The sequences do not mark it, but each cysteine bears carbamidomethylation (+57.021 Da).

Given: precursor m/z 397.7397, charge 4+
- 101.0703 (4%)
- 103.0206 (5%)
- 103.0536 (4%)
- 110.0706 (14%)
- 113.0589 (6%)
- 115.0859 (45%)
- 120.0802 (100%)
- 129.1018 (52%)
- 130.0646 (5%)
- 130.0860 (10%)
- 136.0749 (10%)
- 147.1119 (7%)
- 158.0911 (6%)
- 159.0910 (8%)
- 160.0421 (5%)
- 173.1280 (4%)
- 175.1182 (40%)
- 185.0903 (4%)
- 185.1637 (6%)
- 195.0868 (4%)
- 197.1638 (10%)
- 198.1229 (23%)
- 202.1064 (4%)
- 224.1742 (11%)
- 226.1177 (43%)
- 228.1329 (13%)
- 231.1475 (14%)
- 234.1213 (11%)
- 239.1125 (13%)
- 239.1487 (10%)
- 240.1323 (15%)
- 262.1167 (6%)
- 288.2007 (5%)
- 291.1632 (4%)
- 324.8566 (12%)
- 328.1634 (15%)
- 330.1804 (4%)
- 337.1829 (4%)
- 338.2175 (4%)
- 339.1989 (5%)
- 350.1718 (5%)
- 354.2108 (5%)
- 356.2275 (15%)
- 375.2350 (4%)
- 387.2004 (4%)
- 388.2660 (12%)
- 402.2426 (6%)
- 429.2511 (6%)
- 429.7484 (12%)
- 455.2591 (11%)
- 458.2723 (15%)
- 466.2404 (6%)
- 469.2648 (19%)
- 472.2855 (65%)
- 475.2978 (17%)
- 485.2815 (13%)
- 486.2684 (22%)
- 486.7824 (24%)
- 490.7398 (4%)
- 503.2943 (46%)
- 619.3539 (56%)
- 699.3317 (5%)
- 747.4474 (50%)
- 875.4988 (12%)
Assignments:
- 175.1182: y1
- 288.2007: y2
- 375.2350: y3
- 472.2855: y4
- 619.3539: y5
- 747.4474: y6
- 875.4988: y7
- 486.7824: y8++
- 324.8566: y8+++
- 356.2275: b3
- 503.2943: b4
- 158.0911: y1-NH3
- 455.2591: y4-NH3
- 228.1329: y4-NH3++
- 429.2511: y7-H2O++
- 224.1742: b2-H2O
- 338.2175: b3-H2O
- 339.1989: b3-NH3
- 485.2815: b4-H2O
- 486.2684: b4-NH3
- 475.2978: a4
- 185.0903: int. PS
- 198.1229: int. PQ-CO
- 226.1177: int. PQ
- 234.1213: int. NF-CO
- 262.1167: int. NF
- 354.2108: int. PQK
- 101.0703: imm. Q
- 120.0802: imm. F
Assignment: KLNFLPQKFPSLR, 0.99
Modified residues: none; Theoretical neutral mass: 1586.9297 Da; Precursor error: +0.0 ppm; From protein: Ribosome biogenesis protein BOP1 (Bop1, P97452); Organism: Mus musculus; Neutral mass: 1586.930 Da; Residues whose order the peaks leave open: K1-N3

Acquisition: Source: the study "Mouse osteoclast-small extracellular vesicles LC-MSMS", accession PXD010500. The sample is from Mus musculus. Sample conditions: strain: RAW264.7; material: small extracellular vesicles from maturing osteoclasts; treatment: RANKL 100 ng/mL and M-CSF 10 ng/mL; medium: alpha-MEM with 10% FBS; extract: 100,000 g pellet, tryptic digest. Digestion protease: trypsin. Instrument: Q Exactive.